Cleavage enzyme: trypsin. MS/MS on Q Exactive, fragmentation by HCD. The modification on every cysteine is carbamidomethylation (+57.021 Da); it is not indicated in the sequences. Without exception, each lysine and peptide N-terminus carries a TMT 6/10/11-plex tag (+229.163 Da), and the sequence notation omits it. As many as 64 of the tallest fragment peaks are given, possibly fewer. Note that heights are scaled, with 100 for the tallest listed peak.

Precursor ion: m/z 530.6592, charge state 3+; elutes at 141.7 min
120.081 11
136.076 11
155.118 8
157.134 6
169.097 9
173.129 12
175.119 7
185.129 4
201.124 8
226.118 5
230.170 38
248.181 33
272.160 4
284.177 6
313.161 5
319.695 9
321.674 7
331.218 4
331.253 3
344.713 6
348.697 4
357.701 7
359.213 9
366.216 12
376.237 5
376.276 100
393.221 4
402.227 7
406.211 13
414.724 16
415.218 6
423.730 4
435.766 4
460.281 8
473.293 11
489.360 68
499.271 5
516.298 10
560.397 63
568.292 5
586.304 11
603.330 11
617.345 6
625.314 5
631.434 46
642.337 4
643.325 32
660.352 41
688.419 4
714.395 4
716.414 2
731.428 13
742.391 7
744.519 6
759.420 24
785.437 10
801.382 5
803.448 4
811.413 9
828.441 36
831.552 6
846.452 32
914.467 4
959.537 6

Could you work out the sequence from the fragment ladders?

Precursor m/z = 530.6592, charge = 3+, neutral mass = 1588.956 Da.

y fragments, read from the C-terminus, starting with one water and one proton (19.018):
y1 376.276: +357.258 = K(+229.16)
y2 489.360: +113.084 = L/I
y3 560.397: +71.037 = A
y4 631.434: +71.037 = A
y5 744.519: +113.085 = L/I
y6 831.552: +87.033 = S
Last y ion to MH+: 758.41 = an unread stretch

b-ion ladder, read starting at the N-terminus, from a single proton (1.007):
b1 359.213: +358.206 = E with the terminal +229.16
b2 516.298: +157.085 = R(+0.98)
b3 603.330: +87.032 = S
b4 660.352: +57.022 = G
b5 759.420: +99.068 = V
b6 846.452: +87.032 = S
b7 959.537: +113.085 = L/I

Assigned peptide ER[Deamidated]SGVSLAALK, theoretical mass 1588.955 Da. Telling L from I takes more than these masses.

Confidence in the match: fairly confident
Labelled peaks:
internal-LA-CO: 157.134
internal-SL-CO: 173.129
internal-LA: 185.129
internal-SL: 201.124
intact tag: 230.170
internal-SLA: 272.160
b4-H2O^2: 321.674
a1: 331.218
b1: 359.213
y1: 376.276
b6-H2O^2: 414.724
b6-NH3^2: 415.218
b6^2: 423.730
y2: 489.360
b2-NH3: 499.271
b2: 516.298
y3: 560.397
b3-NH3: 586.304
b3: 603.330
y4: 631.434
b4-H2O: 642.337
b4-NH3: 643.325
b4: 660.352
a5: 731.428
b5-NH3: 742.391
y5: 744.519
b5: 759.420
b6-H2O: 828.441
y6: 831.552
b6: 846.452
b7: 959.537